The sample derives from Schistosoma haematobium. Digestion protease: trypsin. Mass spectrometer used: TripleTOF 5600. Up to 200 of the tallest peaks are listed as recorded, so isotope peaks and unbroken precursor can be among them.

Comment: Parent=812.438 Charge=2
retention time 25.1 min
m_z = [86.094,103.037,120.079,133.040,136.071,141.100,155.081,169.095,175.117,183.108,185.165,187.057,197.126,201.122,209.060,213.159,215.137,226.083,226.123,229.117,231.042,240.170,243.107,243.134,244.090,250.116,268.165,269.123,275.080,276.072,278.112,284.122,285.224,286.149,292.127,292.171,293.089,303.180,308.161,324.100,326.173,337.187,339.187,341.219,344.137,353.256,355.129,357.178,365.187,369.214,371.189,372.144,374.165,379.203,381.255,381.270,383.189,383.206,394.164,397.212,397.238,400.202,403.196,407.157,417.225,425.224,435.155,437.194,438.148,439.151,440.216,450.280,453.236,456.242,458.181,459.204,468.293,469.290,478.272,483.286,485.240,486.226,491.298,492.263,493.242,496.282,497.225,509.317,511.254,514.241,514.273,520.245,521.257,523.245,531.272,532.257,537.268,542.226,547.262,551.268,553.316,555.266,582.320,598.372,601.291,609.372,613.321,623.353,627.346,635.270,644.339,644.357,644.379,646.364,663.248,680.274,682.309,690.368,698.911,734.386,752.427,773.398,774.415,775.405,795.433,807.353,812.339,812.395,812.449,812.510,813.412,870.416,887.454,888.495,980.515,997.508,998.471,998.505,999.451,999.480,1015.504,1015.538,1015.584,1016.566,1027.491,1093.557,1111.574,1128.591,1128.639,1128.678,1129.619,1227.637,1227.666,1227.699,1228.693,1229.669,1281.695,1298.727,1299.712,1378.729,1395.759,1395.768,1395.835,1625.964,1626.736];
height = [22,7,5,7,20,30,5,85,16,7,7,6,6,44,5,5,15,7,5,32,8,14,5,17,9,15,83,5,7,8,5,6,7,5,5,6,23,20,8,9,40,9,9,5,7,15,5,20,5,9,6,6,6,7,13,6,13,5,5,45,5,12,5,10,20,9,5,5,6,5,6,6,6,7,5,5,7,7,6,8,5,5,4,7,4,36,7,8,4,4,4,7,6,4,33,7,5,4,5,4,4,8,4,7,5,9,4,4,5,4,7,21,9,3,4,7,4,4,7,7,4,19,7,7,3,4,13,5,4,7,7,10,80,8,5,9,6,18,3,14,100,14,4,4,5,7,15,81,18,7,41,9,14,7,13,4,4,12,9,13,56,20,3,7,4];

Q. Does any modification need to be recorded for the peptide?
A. No, there is none to report.

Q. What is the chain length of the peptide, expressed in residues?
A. It has 14 residues.

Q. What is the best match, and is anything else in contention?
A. {"DLPAVIQNELNNQR": "99%"}

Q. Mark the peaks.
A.
175.117: y1
303.180: y2
417.225: y3
531.272: y4
644.339: y5
773.398: y6
887.454: y7
1015.504: y8
1128.591: y9
1227.637: y10
1298.727: y11
1395.759: y12
229.117: b2
326.173: b3
397.212: b4
496.282: b5
609.372: b6
980.515: b9
1093.557: b10
286.149: y2-NH3
400.202: y3-NH3
514.241: y4-NH3
627.346: y5-NH3
870.416: y7-NH3
997.508: y8-H2O
998.505: y8-NH3
1111.574: y9-NH3
1281.695: y11-NH3
1378.729: y12-NH3
308.161: b3-H2O
379.203: b4-H2O
478.272: b5-H2O
201.122: a2
369.214: a4
468.293: a5
141.100: internal PA-CO
169.095: internal PA
185.165: internal VI-CO
213.159: internal VI
243.107: internal QN
243.134: internal EL
268.165: internal PAV
341.219: internal VIQ
357.178: internal NEL
381.255: internal LPAV
485.240: internal IQNE
509.317: internal PAVIQ
623.353: internal PAVIQN
86.094: L/I immonium
1299.712: y11 isotope

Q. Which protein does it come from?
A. phosphoenolpyruvate carboxykinase (GTP) (PCK1, A0A095BVS7), residues 606 to 619.

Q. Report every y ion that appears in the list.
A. y1, y2, y3, y4, y5, y6, y7, y8, y9, y10, y11 and y12.

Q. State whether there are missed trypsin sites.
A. None present.

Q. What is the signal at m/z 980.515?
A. The peak at m/z 980.515 comes from b9, that is, the first 9 residues (DLPAVIQNE), charge 1+.